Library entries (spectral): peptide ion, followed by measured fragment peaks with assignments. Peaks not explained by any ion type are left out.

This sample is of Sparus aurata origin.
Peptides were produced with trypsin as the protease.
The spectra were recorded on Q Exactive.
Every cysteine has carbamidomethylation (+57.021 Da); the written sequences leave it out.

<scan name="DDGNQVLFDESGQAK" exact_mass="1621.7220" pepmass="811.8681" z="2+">
<data>
  <Peak mz="120.080" i="7" ion="imm(F)"/>
  <Peak mz="129.102" i="6" ion="y1-H2O"/>
  <Peak mz="130.085" i="3" ion="y1-NH3"/>
  <Peak mz="147.112" i="5" ion="y1"/>
  <Peak mz="172.071" i="6" ion="int GN"/>
  <Peak mz="200.138" i="5" ion="y2-H2O"/>
  <Peak mz="203.065" i="6" ion="a2"/>
  <Peak mz="218.149" i="9" ion="y2"/>
  <Peak mz="231.060" i="18" ion="b2"/>
  <Peak mz="243.107" i="7" ion="int NQ"/>
  <Peak mz="270.070" i="5" ion="b3-H2O"/>
  <Peak mz="273.118" i="4" ion="int SGQ"/>
  <Peak mz="287.097" i="4" ion="int DGN"/>
  <Peak mz="288.081" i="9" ion="b3"/>
  <Peak mz="300.128" i="8" ion="int GNQ"/>
  <Peak mz="329.180" i="4" ion="y3-NH3"/>
  <Peak mz="346.206" i="5" ion="y3"/>
  <Peak mz="384.113" i="7" ion="b4-H2O"/>
  <Peak mz="385.096" i="5" ion="b4-NH3"/>
  <Peak mz="402.123" i="20" ion="b4"/>
  <Peak mz="403.227" i="13" ion="y4"/>
  <Peak mz="415.155" i="4" ion="int DGNQ"/>
  <Peak mz="490.259" i="22" ion="y5"/>
  <Peak mz="512.170" i="7" ion="b5-H2O"/>
  <Peak mz="513.154" i="18" ion="b5-NH3"/>
  <Peak mz="530.181" i="25" ion="b5"/>
  <Peak mz="601.293" i="5" ion="y6-H2O"/>
  <Peak mz="611.237" i="4" ion="b6-H2O"/>
  <Peak mz="612.222" i="11" ion="b6-NH3"/>
  <Peak mz="619.301" i="20" ion="y6"/>
  <Peak mz="629.249" i="11" ion="b6"/>
  <Peak mz="734.327" i="34" ion="y7"/>
  <Peak mz="881.394" i="69" ion="y8"/>
  <Peak mz="976.468" i="4" ion="y9-H2O"/>
  <Peak mz="977.455" i="5" ion="y9-NH3"/>
  <Peak mz="994.478" i="100" ion="y9"/>
  <Peak mz="1093.546" i="36" ion="y10"/>
  <Peak mz="1204.577" i="6" ion="y11-NH3"/>
  <Peak mz="1221.603" i="6" ion="y11"/>
</data>
</scan>
Conf.: 0.99

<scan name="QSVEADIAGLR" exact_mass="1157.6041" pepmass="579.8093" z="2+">
<data>
  <Peak mz="84.045" i="29" ion="imm(E-H2O)"/>
  <Peak mz="86.097" i="23" ion="imm(L/I)"/>
  <Peak mz="101.071" i="17" ion="a1"/>
  <Peak mz="102.055" i="24" ion="imm(E)"/>
  <Peak mz="158.092" i="10" ion="y1-NH3"/>
  <Peak mz="175.119" i="42" ion="y1"/>
  <Peak mz="188.103" i="24" ion="a2"/>
  <Peak mz="198.087" i="63" ion="b2-H2O"/>
  <Peak mz="216.098" i="20" ion="b2"/>
  <Peak mz="229.117" i="18" ion="int VE"/>
  <Peak mz="297.155" i="19" ion="b3-H2O"/>
  <Peak mz="298.139" i="28" ion="b3-NH3"/>
  <Peak mz="315.166" i="12" ion="b3"/>
  <Peak mz="345.223" i="13" ion="y3"/>
  <Peak mz="415.180" i="12" ion="int VEAD"/>
  <Peak mz="416.261" i="46" ion="y4"/>
  <Peak mz="426.196" i="14" ion="b4-H2O"/>
  <Peak mz="529.344" i="100" ion="y5"/>
  <Peak mz="570.803" i="90" ion="precursor-H2O²⁺"/>
  <Peak mz="644.370" i="64" ion="y6"/>
  <Peak mz="715.408" i="76" ion="y7"/>
  <Peak mz="826.441" i="15" ion="y8-H2O"/>
  <Peak mz="844.449" i="58" ion="y8"/>
  <Peak mz="943.520" i="44" ion="y9"/>
</data>
</scan>
Conf.: 0.99

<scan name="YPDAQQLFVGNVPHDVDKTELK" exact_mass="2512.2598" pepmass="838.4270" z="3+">
<data>
  <Peak mz="260.195" i="33" ion="y2"/>
  <Peak mz="284.122" i="34" ion="int PDA"/>
  <Peak mz="376.148" i="31" ion="b3"/>
  <Peak mz="412.180" i="26" ion="int PDAQ"/>
  <Peak mz="542.779" i="27" ion="y9²⁺"/>
  <Peak mz="575.241" i="21" ion="b5"/>
  <Peak mz="582.305" i="20" ion="y10-H2O²⁺"/>
  <Peak mz="591.307" i="96" ion="y10²⁺"/>
  <Peak mz="653.320" i="22" ion="int PDAQQL"/>
  <Peak mz="816.381" i="32" ion="b7"/>
  <Peak mz="832.750" i="20" ion="precursor-NH3³⁺"/>
  <Peak mz="849.441" i="56" ion="y15²⁺"/>
  <Peak mz="905.984" i="29" ion="y16²⁺"/>
  <Peak mz="947.499" i="24" ion="y8"/>
  <Peak mz="963.452" i="30" ion="b8"/>
  <Peak mz="1012.495" i="19" ion="b18²⁺"/>
  <Peak mz="1181.608" i="100" ion="y10"/>
  <Peak mz="1233.574" i="20" ion="b11"/>
</data>
</scan>
Conf.: 0.99

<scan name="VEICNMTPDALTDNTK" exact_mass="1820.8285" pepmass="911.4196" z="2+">
<data>
  <Peak mz="129.102" i="18" ion="y1-H2O"/>
  <Peak mz="130.086" i="13" ion="y1-NH3"/>
  <Peak mz="133.044" i="11" ion="imm(C(cam))"/>
  <Peak mz="201.123" i="18" ion="a2"/>
  <Peak mz="229.118" i="57" ion="b2"/>
  <Peak mz="274.121" i="17" ion="int IC"/>
  <Peak mz="275.081" i="15" ion="int CN"/>
  <Peak mz="284.124" i="12" ion="int PDA"/>
  <Peak mz="362.202" i="11" ion="y3"/>
  <Peak mz="388.165" i="15" ion="int ICN"/>
  <Peak mz="406.121" i="12" ion="int CNM"/>
  <Peak mz="477.231" i="15" ion="y4"/>
  <Peak mz="498.252" i="12" ion="int PDALT"/>
  <Peak mz="578.278" i="21" ion="y5"/>
  <Peak mz="762.398" i="19" ion="y7"/>
  <Peak mz="974.480" i="100" ion="y9"/>
  <Peak mz="1075.523" i="36" ion="y10"/>
  <Peak mz="1206.566" i="16" ion="y11"/>
</data>
</scan>
Conf.: 0.99

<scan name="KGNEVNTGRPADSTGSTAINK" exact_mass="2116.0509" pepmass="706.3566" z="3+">
<data>
  <Peak mz="147.112" i="46" ion="y1"/>
  <Peak mz="159.075" i="13" ion="int TG"/>
  <Peak mz="216.097" i="11" ion="int NT"/>
  <Peak mz="243.144" i="12" ion="y2-H2O"/>
  <Peak mz="244.128" i="33" ion="y2-NH3"/>
  <Peak mz="261.154" i="100" ion="y2"/>
  <Peak mz="374.238" i="22" ion="y3"/>
  <Peak mz="620.304" i="25" ion="b12²⁺"/>
  <Peak mz="620.807" i="33" ion="b12²⁺+i"/>
  <Peak mz="642.312" i="15" ion="b6"/>
  <Peak mz="700.682" i="40" ion="precursor-NH3³⁺"/>
  <Peak mz="786.880" i="23" ion="y16-NH3²⁺"/>
  <Peak mz="827.889" i="17" ion="b17-H2O²⁺"/>
  <Peak mz="828.387" i="38" ion="b17-NH3²⁺"/>
  <Peak mz="836.896" i="17" ion="b17²⁺"/>
  <Peak mz="844.929" i="28" ion="y17²⁺"/>
  <Peak mz="863.410" i="38" ion="b18-H2O²⁺"/>
  <Peak mz="872.415" i="83" ion="b18²⁺"/>
  <Peak mz="878.455" i="19" ion="y9"/>
  <Peak mz="909.448" i="12" ion="y18²⁺"/>
  <Peak mz="986.471" i="34" ion="y20-NH3²⁺"/>
  <Peak mz="994.980" i="29" ion="y20²⁺"/>
  <Peak mz="995.485" i="53" ion="y20²⁺+i"/>
</data>
</scan>
Conf.: 0.99